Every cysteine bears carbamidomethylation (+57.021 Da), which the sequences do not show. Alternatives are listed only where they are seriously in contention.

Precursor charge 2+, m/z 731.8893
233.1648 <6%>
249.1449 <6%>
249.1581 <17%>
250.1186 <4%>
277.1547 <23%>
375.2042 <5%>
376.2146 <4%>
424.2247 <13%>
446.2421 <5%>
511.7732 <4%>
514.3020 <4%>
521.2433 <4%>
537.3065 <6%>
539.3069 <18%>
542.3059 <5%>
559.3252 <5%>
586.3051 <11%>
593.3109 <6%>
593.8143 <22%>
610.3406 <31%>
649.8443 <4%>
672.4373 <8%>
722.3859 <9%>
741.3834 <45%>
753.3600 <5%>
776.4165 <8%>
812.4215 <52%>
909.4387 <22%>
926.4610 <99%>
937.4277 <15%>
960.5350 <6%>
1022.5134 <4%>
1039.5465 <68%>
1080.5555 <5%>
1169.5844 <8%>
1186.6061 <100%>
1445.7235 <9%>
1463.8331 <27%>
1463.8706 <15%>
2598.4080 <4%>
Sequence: YLFLNAMANHLR
Certainty: 65%
Runners-up: YIFLNAMANHLR, 35%
These differ only by I and L, which have the same mass.
Identified fragments (best match): 249.16 = a2; 277.15 = b2; 375.20 = int. FLN; 424.22 = b3; 446.24 = int. FLNA; 537.31 = b4; 539.31 = y4; 593.31 = y5-NH3; 593.81 = y10 2+; 610.34 = y5; 722.39 = b6; 741.38 = y6; 812.42 = y7; 909.44 = y8-NH3; 926.46 = y8; 1022.51 = y9-NH3; 1039.55 = y9; 1169.58 = y10-NH3; 1186.61 = y10

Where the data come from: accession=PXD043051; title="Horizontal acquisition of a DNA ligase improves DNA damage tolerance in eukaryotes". The sample under study is from Adineta vaga. Sample conditions: material: whole animal soluble protein extract. Enzymatic digestion was performed using trypsin. The mass spectrometer was timsTOF Pro.